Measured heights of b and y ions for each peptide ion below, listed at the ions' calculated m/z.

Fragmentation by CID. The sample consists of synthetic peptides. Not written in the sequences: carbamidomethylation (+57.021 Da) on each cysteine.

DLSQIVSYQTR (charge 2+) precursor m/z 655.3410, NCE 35
[
* 229.12 -> 0.04 = b2;
* 276.17 -> 0.10 = y2;
* 316.15 -> 0.04 = b3;
* 377.20 -> 0.01 = y6++;
* 404.23 -> 0.18 = y3;
* 444.21 -> 0.10 = b4;
* 497.77 -> 0.05 = y8++;
* 541.29 -> 0.32 = y9++;
* 557.29 -> 0.57 = b5;
* 567.29 -> 0.33 = y4;
* 656.36 -> 0.01 = b6;
* 743.39 -> 0.19 = b7;
* 753.39 -> 1.00 = y6;
* 866.47 -> 0.31 = y7;
* 906.46 -> 0.09 = b8;
* 994.53 -> 0.07 = y8;
* 1034.52 -> 0.08 = b9;
* 1081.56 -> 0.06 = y9;
* 1135.56 -> 0.05 = b10;
* 1194.65 -> 0.01 = y10
]

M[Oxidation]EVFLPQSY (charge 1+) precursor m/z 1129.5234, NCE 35
[
* 376.15 -> 0.05 = b3;
* 397.17 -> 0.01 = y3;
* 494.22 -> 1.00 = y4;
* 523.22 -> 0.05 = b4;
* 607.31 -> 0.17 = y5;
* 636.31 -> 0.36 = b5;
* 733.36 -> 0.02 = b6;
* 754.38 -> 0.11 = y6;
* 853.45 -> 0.03 = y7;
* 861.42 -> 0.10 = b7;
* 948.45 -> 0.21 = b8;
* 982.49 -> 0.01 = y8
]

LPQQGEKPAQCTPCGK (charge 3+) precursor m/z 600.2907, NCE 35
[
* 182.59 -> 0.01 = y3++;
* 204.13 -> 0.02 = y2;
* 211.14 -> 0.04 = b2;
* 231.11 -> 0.01 = y4++;
* 281.64 -> 0.01 = y5++;
* 339.20 -> 0.03 = b3;
* 361.65 -> 0.02 = y6++;
* 364.16 -> 0.01 = y3;
* 391.21 -> 0.01 = b7++;
* 425.68 -> 0.07 = y7++;
* 439.74 -> 0.02 = b8++;
* 461.20 -> 0.18 = y8++;
* 461.22 -> 0.18 = y4;
* 467.26 -> 0.09 = b4;
* 475.26 -> 0.02 = b9++;
* 509.73 -> 0.23 = y9++;
* 524.28 -> 1.00 = b5;
* 539.29 -> 0.02 = b10++;
* 573.77 -> 0.17 = y10++;
* 619.30 -> 0.01 = b11++;
* 638.29 -> 0.08 = y11++;
* 653.33 -> 0.08 = b6;
* 666.81 -> 0.88 = y12++;
* 669.83 -> 0.03 = b12++;
* 722.30 -> 0.84 = y6;
* 730.83 -> 0.38 = y13++;
* 781.42 -> 0.08 = b7;
* 794.86 -> 0.58 = y14++;
* 798.37 -> 0.03 = b14++;
* 843.39 -> 0.28 = y15++;
* 850.35 -> 0.07 = y7;
* 878.47 -> 0.01 = b8;
* 921.39 -> 0.03 = y8;
* 949.51 -> 0.02 = b9;
* 1018.44 -> 0.15 = y9;
* 1077.57 -> 0.01 = b10;
* 1146.54 -> 0.01 = y10;
* 1237.60 -> 0.01 = b11;
* 1275.58 -> 0.01 = y11;
* 1332.60 -> 0.01 = y12;
* 1338.65 -> 0.01 = b12
]

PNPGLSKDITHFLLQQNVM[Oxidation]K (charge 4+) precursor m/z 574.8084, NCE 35
[
* 197.11 -> 0.01 = y3++;
* 212.10 -> 0.74 = b2;
* 254.13 -> 0.02 = y4++;
* 294.15 -> 0.13 = y2;
* 309.16 -> 0.07 = b3;
* 318.16 -> 0.07 = y5++;
* 347.70 -> 0.07 = b7++;
* 366.18 -> 0.04 = b4;
* 382.19 -> 0.17 = y6++;
* 387.54 -> 0.23 = b11+++;
* 393.22 -> 0.19 = y3;
* 405.21 -> 0.09 = b8++;
* 425.23 -> 0.05 = y10+++;
* 436.56 -> 0.59 = b12+++;
* 438.73 -> 0.20 = y7++;
* 461.75 -> 0.12 = b9++;
* 474.26 -> 1.00 = b13+++;
* 479.26 -> 0.18 = b5;
* 495.28 -> 0.13 = y8++;
* 496.61 -> 0.06 = y12+++;
* 507.26 -> 0.51 = y4;
* 511.95 -> 0.56 = b14+++;
* 512.28 -> 0.56 = b10++;
* 534.95 -> 0.10 = y13+++;
* 554.64 -> 0.82 = b15+++;
* 566.29 -> 0.75 = b6;
* 568.81 -> 0.41 = y9++;
* 580.81 -> 0.31 = b11++;
* 606.66 -> 0.15 = y15+++;
* 635.32 -> 0.99 = y5;
* 635.34 -> 0.99 = b17+++;
* 637.34 -> 0.15 = y10++;
* 644.35 -> 0.02 = y16+++;
* 654.34 -> 0.30 = b12++;
* 687.86 -> 0.12 = y11++;
* 694.39 -> 0.16 = b7;
* 710.88 -> 0.75 = b13++;
* 733.72 -> 0.47 = y19+++;
* 744.41 -> 0.25 = y12++;
* 763.38 -> 0.71 = y6;
* 767.42 -> 0.62 = b14++;
* 801.92 -> 0.45 = y13++;
* 809.42 -> 0.03 = b8;
* 831.45 -> 0.35 = b15++;
* 876.46 -> 0.69 = y7;
* 895.48 -> 0.08 = b16++;
* 922.50 -> 0.03 = b9;
* 952.50 -> 0.12 = b17++;
* 989.54 -> 0.22 = y8;
* 994.54 -> 0.04 = y17++;
* 1002.04 -> 0.05 = b18++;
* 1023.55 -> 0.01 = b10;
* 1100.08 -> 0.01 = y19++;
* 1136.61 -> 0.06 = y9;
* 1160.61 -> 0.01 = b11;
* 1273.67 -> 0.01 = y10;
* 1533.84 -> 0.01 = b14
]

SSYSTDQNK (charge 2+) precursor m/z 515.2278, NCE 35
[
* 147.11 -> 0.01 = y1;
* 175.07 -> 0.11 = b2;
* 261.16 -> 0.07 = y2;
* 303.15 -> 0.01 = y5++;
* 338.13 -> 0.09 = b3;
* 389.21 -> 0.10 = y3;
* 425.17 -> 0.12 = b4;
* 428.20 -> 1.00 = y7++;
* 471.71 -> 0.19 = y8++;
* 504.24 -> 0.21 = y4;
* 526.21 -> 0.03 = b5;
* 605.29 -> 0.28 = y5;
* 641.24 -> 0.10 = b6;
* 692.32 -> 0.66 = y6;
* 769.30 -> 0.04 = b7;
* 855.38 -> 0.45 = y7;
* 883.34 -> 0.08 = b8;
* 942.42 -> 0.02 = y8
]

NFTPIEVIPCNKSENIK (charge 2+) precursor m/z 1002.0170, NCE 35
[
* 363.17 -> 0.02 = b3;
* 374.24 -> 0.01 = y3;
* 460.22 -> 0.01 = b4;
* 503.28 -> 0.01 = y4;
* 545.27 -> 0.01 = y9++;
* 573.30 -> 0.01 = b5;
* 590.31 -> 0.03 = y5;
* 601.81 -> 0.01 = y10++;
* 651.35 -> 0.01 = y11++;
* 702.35 -> 0.02 = b6;
* 707.36 -> 0.01 = b12++;
* 715.87 -> 0.04 = y12++;
* 718.41 -> 0.01 = y6;
* 750.88 -> 0.01 = b13++;
* 772.41 -> 0.01 = y13++;
* 801.41 -> 0.07 = b7;
* 815.40 -> 0.01 = b14++;
* 820.94 -> 0.53 = y14++;
* 832.45 -> 0.02 = y7;
* 871.46 -> 0.20 = y15++;
* 872.42 -> 0.02 = b15++;
* 914.50 -> 0.11 = b8;
* 928.96 -> 0.04 = b16++;
* 945.00 -> 0.05 = y16++;
* 1011.55 -> 0.01 = b9;
* 1089.54 -> 1.00 = y9;
* 1171.58 -> 0.01 = b10;
* 1202.62 -> 0.23 = y10;
* 1285.62 -> 0.01 = b11;
* 1301.69 -> 0.11 = y11;
* 1413.72 -> 0.01 = b12;
* 1430.73 -> 0.06 = y12;
* 1500.75 -> 0.01 = b13;
* 1543.81 -> 0.01 = y13;
* 1629.79 -> 0.02 = b14;
* 1640.87 -> 0.14 = y14;
* 1741.92 -> 0.01 = y15;
* 1743.84 -> 0.01 = b15;
* 1856.92 -> 0.01 = b16
]

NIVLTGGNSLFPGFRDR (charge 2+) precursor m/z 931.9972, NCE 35
[
* 290.15 -> 0.08 = y2;
* 327.20 -> 0.33 = b3;
* 440.29 -> 0.10 = b4;
* 446.25 -> 0.01 = y3;
* 504.27 -> 0.01 = y8++;
* 541.33 -> 0.09 = b5;
* 593.32 -> 0.01 = y4;
* 598.36 -> 0.03 = b6;
* 633.32 -> 0.34 = y11++;
* 650.34 -> 0.03 = y5;
* 655.38 -> 0.05 = b7;
* 661.83 -> 0.16 = y12++;
* 712.36 -> 0.23 = y13++;
* 747.39 -> 0.33 = y6;
* 768.90 -> 0.14 = y14++;
* 769.42 -> 0.21 = b8;
* 787.43 -> 0.09 = b15++;
* 818.43 -> 0.35 = y15++;
* 856.45 -> 0.29 = b9;
* 874.98 -> 0.18 = y16++;
* 894.46 -> 0.19 = y7;
* 969.54 -> 0.09 = b10;
* 1007.54 -> 0.05 = y8;
* 1094.57 -> 0.12 = y9;
* 1116.60 -> 0.17 = b11;
* 1208.62 -> 0.07 = y10;
* 1213.66 -> 0.01 = b12;
* 1265.64 -> 0.03 = y11;
* 1270.68 -> 0.01 = b13;
* 1322.66 -> 0.08 = y12;
* 1417.75 -> 0.01 = b14;
* 1423.71 -> 0.08 = y13;
* 1536.79 -> 0.06 = y14;
* 1573.85 -> 0.05 = b15;
* 1635.86 -> 0.03 = y15;
* 1688.88 -> 1.00 = b16
]

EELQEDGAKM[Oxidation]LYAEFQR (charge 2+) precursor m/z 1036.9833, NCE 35
[
* 303.18 -> 0.01 = y2;
* 372.18 -> 0.05 = b3;
* 450.25 -> 0.33 = y3;
* 500.24 -> 0.05 = b4;
* 574.25 -> 0.01 = b10++;
* 579.29 -> 0.22 = y4;
* 601.31 -> 0.01 = y9++;
* 629.28 -> 0.06 = b5;
* 650.33 -> 0.50 = y5;
* 665.33 -> 0.14 = y11++;
* 722.85 -> 0.08 = y12++;
* 744.30 -> 0.28 = b6;
* 787.37 -> 0.09 = y13++;
* 801.33 -> 0.03 = b7;
* 812.36 -> 0.01 = b14++;
* 813.39 -> 0.48 = y6;
* 851.40 -> 0.15 = y14++;
* 872.36 -> 0.14 = b8;
* 885.90 -> 0.01 = b15++;
* 907.94 -> 0.73 = y15++;
* 926.47 -> 0.44 = y7;
* 1000.46 -> 0.08 = b9;
* 1073.51 -> 0.42 = y8;
* 1147.49 -> 0.06 = b10;
* 1201.60 -> 0.29 = y9;
* 1260.58 -> 0.08 = b11;
* 1272.64 -> 0.07 = y10;
* 1329.66 -> 1.00 = y11;
* 1423.64 -> 0.08 = b12;
* 1444.69 -> 0.24 = y12;
* 1494.68 -> 0.05 = b13;
* 1573.73 -> 0.12 = y13;
* 1623.72 -> 0.10 = b14;
* 1701.79 -> 0.02 = y14;
* 1770.79 -> 0.02 = b15;
* 1814.87 -> 0.01 = y15;
* 1898.85 -> 0.03 = b16
]

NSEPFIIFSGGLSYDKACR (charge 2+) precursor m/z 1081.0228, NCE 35
[
* 331.12 -> 0.03 = b3;
* 335.15 -> 0.02 = y2;
* 406.19 -> 0.06 = y3;
* 428.18 -> 0.01 = b4;
* 534.28 -> 0.43 = y4;
* 535.26 -> 0.12 = y9++;
* 575.25 -> 0.05 = b5;
* 607.29 -> 0.01 = y11++;
* 649.31 -> 0.10 = y5;
* 680.82 -> 0.02 = y12++;
* 688.33 -> 0.12 = b6;
* 737.36 -> 0.06 = y13++;
* 793.90 -> 0.09 = y14++;
* 801.41 -> 0.12 = b7;
* 812.37 -> 0.13 = y6;
* 867.44 -> 0.01 = y15++;
* 878.43 -> 0.01 = b16++;
* 899.40 -> 0.32 = y7;
* 948.48 -> 0.05 = b8;
* 993.97 -> 0.01 = b18++;
* 1012.49 -> 0.09 = y8;
* 1024.00 -> 0.17 = y18++;
* 1035.51 -> 0.07 = b9;
* 1069.51 -> 0.15 = y9;
* 1092.54 -> 0.01 = b10;
* 1126.53 -> 0.43 = y10;
* 1149.56 -> 0.02 = b11;
* 1213.56 -> 0.63 = y11;
* 1262.64 -> 0.05 = b12;
* 1349.67 -> 0.02 = b13;
* 1360.63 -> 1.00 = y12;
* 1473.72 -> 0.67 = y13;
* 1512.74 -> 0.02 = b14;
* 1586.80 -> 0.12 = y14;
* 1627.76 -> 0.07 = b15;
* 1733.87 -> 0.02 = y15;
* 1755.86 -> 0.01 = b16;
* 1826.90 -> 0.02 = b17;
* 1830.92 -> 0.08 = y16;
* 1959.96 -> 0.01 = y17;
* 1986.93 -> 0.02 = b18
]